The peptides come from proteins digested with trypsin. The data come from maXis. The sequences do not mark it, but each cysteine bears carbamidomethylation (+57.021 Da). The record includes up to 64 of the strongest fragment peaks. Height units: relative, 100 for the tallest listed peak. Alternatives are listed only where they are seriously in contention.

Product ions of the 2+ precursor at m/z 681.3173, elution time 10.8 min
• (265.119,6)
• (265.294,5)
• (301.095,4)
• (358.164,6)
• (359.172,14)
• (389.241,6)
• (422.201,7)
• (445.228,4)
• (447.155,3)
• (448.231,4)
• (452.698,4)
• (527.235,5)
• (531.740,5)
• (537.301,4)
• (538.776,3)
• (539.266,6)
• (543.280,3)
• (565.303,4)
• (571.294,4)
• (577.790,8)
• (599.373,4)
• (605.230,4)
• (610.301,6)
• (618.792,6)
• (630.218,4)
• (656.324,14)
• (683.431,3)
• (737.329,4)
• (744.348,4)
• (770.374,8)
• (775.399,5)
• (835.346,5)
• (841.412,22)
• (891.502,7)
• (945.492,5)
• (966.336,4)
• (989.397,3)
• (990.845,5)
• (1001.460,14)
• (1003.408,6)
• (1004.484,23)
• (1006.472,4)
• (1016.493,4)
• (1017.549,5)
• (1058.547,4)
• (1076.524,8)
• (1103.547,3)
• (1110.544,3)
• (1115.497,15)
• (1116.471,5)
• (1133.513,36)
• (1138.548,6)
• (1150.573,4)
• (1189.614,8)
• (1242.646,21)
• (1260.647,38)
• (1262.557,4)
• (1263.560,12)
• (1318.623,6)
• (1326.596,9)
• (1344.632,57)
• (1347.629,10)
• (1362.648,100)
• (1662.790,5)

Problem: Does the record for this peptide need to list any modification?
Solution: No, there is none to report.

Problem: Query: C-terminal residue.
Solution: R (arginine).

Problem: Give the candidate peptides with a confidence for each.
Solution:
1) VEEYANCHLAR (99%)

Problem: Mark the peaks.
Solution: 358.164 b3, 656.324 y5, 770.374 y6, 841.412 y7, 1003.408 b8, 1004.484 y8, 1115.497 y9-H2O, 1116.471 b9, 1133.513 y9, 1262.557 y10

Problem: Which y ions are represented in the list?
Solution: y5, y6, y7, y8, y9 and y10.

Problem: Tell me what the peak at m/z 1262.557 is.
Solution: The signal at m/z 1262.557 corresponds to y10, namely the last 10 residues (EEYANCHLAR), charge 1+.